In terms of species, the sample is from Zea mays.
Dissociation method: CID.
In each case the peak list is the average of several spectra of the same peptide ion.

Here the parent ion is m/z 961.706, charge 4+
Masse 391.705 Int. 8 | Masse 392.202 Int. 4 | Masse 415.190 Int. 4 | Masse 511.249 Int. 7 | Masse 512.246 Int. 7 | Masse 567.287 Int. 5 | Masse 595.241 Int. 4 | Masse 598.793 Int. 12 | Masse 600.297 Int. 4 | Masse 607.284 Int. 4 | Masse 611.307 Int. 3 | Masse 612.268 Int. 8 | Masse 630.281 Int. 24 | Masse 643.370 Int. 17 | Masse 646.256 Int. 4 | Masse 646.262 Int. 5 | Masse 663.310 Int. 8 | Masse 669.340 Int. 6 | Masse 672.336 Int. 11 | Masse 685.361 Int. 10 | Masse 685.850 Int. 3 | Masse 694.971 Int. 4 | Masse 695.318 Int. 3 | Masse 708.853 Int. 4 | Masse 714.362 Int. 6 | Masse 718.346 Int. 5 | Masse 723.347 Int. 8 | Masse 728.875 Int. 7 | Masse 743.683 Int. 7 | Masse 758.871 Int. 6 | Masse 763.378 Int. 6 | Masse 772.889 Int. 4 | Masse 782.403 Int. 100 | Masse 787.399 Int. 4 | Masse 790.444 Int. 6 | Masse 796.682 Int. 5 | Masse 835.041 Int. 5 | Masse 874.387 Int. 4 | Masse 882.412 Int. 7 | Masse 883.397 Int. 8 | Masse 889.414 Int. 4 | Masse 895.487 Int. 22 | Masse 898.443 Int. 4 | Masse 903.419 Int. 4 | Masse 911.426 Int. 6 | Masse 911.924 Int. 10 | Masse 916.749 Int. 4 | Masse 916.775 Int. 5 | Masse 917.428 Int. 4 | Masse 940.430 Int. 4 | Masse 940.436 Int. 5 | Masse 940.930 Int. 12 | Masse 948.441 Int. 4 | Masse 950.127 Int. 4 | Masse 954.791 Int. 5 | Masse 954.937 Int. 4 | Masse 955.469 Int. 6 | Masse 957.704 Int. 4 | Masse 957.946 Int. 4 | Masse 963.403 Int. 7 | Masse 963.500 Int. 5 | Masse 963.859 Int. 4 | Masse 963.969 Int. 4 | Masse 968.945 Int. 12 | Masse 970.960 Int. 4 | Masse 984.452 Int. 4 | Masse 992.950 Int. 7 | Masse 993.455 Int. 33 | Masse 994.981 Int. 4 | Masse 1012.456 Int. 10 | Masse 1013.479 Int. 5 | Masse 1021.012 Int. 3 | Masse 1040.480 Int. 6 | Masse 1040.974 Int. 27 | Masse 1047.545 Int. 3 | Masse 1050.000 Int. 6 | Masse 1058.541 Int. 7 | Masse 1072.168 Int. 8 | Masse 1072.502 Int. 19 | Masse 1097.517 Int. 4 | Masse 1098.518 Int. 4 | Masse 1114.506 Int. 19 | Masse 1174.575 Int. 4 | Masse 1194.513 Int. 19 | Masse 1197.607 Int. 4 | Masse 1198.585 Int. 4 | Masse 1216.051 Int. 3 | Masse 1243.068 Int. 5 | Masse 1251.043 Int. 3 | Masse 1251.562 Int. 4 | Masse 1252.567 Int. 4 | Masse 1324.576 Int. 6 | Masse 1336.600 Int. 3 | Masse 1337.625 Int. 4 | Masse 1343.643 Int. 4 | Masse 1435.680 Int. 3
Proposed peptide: WLDSQPPSSVVFLC[Carbamidomethyl]FGSGGC[Carbamidomethyl]FTAPQAHEIAHGLDR 0.90
Calculated mass: 3842.7933 Da
Peaks accounted for: 415.190 = b3, 612.268 = b5-H2O, 630.281 = b5, 672.336 = y12^2, 796.682 = y22^3, 883.397 = y24^3, 903.419 = y16-NH3^2, 911.426 = b8, 911.924 = y16^2, 940.436 = y17^2, 968.945 = y18^2, 1012.456 = y19^2, 1040.974 = y20^2, 1072.168 = y30^3, 1072.502 = y30^3 iso1, 1097.517 = b10, 1098.518 = b10 iso1, 1114.506 = y21^2, 1194.513 = y22^2, 1251.043 = y23^2, 1251.562 = y23^2 iso1, 1324.576 = y24^2, 1343.643 = b12